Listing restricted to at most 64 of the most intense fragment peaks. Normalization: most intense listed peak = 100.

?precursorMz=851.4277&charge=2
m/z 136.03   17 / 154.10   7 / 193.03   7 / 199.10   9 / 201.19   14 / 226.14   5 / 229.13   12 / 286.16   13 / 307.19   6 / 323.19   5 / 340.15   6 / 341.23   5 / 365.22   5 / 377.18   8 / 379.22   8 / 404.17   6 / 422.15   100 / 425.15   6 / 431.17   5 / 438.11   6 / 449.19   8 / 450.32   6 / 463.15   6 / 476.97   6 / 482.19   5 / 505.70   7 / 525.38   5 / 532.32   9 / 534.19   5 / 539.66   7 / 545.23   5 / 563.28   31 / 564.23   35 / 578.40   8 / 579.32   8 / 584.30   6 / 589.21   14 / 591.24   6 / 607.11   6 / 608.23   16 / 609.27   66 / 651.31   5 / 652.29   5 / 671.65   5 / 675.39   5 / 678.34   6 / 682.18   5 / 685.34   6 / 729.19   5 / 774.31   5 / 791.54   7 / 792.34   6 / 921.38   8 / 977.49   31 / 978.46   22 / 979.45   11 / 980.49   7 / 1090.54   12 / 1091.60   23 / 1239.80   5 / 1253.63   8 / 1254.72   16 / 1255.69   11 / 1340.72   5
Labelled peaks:
136.03 → imm. Y
201.19 → a2
229.13 → b2
286.16 → b3
379.22 → y3
431.17 → b4-H2O
449.19 → b4
545.23 → y5-H2O
563.28 → y5
584.30 → a5
678.34 → y6
774.31 → y7-NH3
791.54 → y7
977.49 → y9
978.46 → y9+i
1090.54 → y10
1253.63 → y11
Putative peptide: DLGYYLGELDAIFGR - 99%
Molecular formula: C79H116N18O24
Calculated mass: 1700.8410 Da
Precursor mass error: -0.1 ppm
Intensity explained: 29%
Bonds covered: 9 of 14
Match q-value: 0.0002
Species: Trichodesmium erythraeum
Measured neutral mass: 1700.841 Da
Order not fixed by the main ion series: D1-L2, G7-E8, A11-I12, F13-R15

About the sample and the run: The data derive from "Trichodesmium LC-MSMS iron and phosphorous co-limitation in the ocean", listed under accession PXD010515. Biological source: Trichodesmium erythraeum IMS101. Experimental condition: strain: IMS101. Protease for the digest: trypsin. Spectrometer: Orbitrap Fusion. MS2 resolution: low (0.5 m/z tolerance).